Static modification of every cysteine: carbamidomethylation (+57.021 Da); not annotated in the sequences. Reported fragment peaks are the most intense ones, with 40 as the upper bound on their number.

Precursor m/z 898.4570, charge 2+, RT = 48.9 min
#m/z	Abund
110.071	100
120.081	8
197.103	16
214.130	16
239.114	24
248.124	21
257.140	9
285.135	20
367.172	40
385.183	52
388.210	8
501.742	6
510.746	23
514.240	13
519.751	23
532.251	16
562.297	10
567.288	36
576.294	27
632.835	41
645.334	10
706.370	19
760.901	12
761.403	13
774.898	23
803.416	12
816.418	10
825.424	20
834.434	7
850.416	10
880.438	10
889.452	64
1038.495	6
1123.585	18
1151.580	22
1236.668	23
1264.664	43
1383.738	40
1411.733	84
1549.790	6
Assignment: GRPATHTETSILFHTQ (firm)
PTMs: none | Theoretical neutral mass: 1794.9013 Da | Mass error: -1.0 ppm | Neutral mass: 1794.899 Da | Residues the ladder does not order: G1-R2, P3-E8, T9-S10
Explained peaks: Imm-H 110.071 | b13 1411.733 | precursor-H2O++ 889.452 | y3 385.183 | b12 1264.664 | b12++ 632.835 | a13 1383.738 | y3-H2O 367.172 | b11-H2O++ 567.288 | b11++ 576.294 | internal TH 239.114 | b10++ 519.751 | b14++ 774.898 | b10-H2O++ 510.746 | a12 1236.668 | b11 1151.580 | y2 248.124 | b15++ 825.424 | internal FH 285.135 | b13++ 706.370 | a11 1123.585 | b2-NH3 197.103 | y4 532.251 | b2 214.130 | y4-H2O 514.240 | y5 645.334 | b15-H2O++ 816.418 | b8 850.416 | internal FH-CO 257.140 | Imm-F 120.081 | b10 1038.495

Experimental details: Peptides were generated by digestion with trypsin. The measurements used Orbitrap Exploris 480 as the mass spectrometer and HCD for fragmentation.